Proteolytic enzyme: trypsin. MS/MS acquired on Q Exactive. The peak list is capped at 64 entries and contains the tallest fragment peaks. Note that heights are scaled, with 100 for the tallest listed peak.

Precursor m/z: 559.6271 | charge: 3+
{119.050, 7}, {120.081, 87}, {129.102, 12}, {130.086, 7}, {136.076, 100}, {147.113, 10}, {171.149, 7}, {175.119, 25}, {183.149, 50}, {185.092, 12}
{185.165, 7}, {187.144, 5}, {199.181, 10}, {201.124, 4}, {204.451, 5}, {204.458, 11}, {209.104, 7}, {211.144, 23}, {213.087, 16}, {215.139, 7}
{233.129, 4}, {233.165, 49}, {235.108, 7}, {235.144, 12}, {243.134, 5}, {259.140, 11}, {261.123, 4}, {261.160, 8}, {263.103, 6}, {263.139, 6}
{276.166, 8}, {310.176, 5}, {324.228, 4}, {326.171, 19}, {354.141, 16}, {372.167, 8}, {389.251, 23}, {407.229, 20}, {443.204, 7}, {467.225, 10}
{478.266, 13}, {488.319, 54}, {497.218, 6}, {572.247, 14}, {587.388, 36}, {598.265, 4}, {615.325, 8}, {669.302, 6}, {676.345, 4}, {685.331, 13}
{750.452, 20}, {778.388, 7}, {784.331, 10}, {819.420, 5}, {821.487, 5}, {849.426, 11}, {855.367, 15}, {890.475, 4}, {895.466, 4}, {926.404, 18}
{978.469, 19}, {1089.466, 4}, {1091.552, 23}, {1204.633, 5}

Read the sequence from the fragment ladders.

With a charge of 3+, the precursor at m/z 559.6271 amounts to 1675.859 Da as a neutral molecule.

Reading from the C-terminal end, the y series starts at water plus a proton (19.018):
y1 147.113: +128.095 = K
y2 310.176: +163.063 = Y
y3 407.229: +97.053 = P
y4 478.266: +71.037 = A
y5 615.325: +137.059 = H
y6 778.388: +163.063 = Y
y7 849.426: +71.038 = A
y8 978.469: +129.043 = E
y9 1091.552: +113.083 = L/I
y10 1204.633: +113.081 = L/I
Final y -> MH+: 472.23 = an unresolved gap

The steps fix [gap 472.23]LLEAYHAPYK, where a mass stands for residues that they leave open. I and L are not distinguished.

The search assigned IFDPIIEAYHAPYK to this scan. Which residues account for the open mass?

IFDP accounts for the 472.23 gap (calc. 472.232).
Peptide mass: 1675.861 Da (calculated).

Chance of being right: 99%
Matched peaks:
147.113	y1
310.176	y2
407.229	y3
478.266	y4
615.325	y5
778.388	y6
849.426	y7
978.469	y8
1091.552	y9
1204.633	y10
261.160	b2
129.102	y1-H2O
130.086	y1-NH3
233.165	a2
324.228	int. PII
326.171	int. DPI
372.167	int. AYH
443.204	int. AYHA
120.081	immonium F
136.076	immonium Y
Likely co-fragmented peptide: TDHIMADAAYVVLTR, charge 3, m/z 559.29; its peaks: y1 175.119, y2 276.166, b3 354.141, y3 389.251, b4 467.225, y4 488.319, y5 587.388, b5 598.265, b6 669.302, y6 750.452, b7 784.331, y7 821.487, b8 855.367, b9 926.404, b10 1089.466